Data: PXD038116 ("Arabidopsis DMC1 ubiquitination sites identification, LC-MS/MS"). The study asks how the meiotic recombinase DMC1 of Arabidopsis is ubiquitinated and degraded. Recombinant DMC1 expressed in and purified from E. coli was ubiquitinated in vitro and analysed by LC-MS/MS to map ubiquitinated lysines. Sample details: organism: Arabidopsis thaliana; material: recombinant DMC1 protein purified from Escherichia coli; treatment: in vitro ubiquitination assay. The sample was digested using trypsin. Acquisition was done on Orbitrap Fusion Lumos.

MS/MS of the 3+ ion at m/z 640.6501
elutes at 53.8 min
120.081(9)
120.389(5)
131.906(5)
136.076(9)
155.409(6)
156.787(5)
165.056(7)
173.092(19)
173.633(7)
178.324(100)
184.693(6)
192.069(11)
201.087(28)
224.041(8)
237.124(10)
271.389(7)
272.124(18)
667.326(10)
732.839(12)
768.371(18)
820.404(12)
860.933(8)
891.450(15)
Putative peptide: AEALAMGFTHAAC(pam)GPFVR (90%)
PTMs: propionamide on C13
Formula: C85H130N24O23S2
Explained intensity: 42%
Bond coverage: 7 of 17
Observed mass: 1918.928 Da
Stretches of unproven order: A1-E2, G7-H10, A12-R18
Fragment matches:
- y7+, 820.404
- y8+ +A, 891.450
- y12++, 667.326
- y13++ +M, 732.839
- y14++ +A, 768.371
- b2+ +AE, 201.087
- b3+ +A, 272.124
- a2+, 173.092
- imm(F), 120.081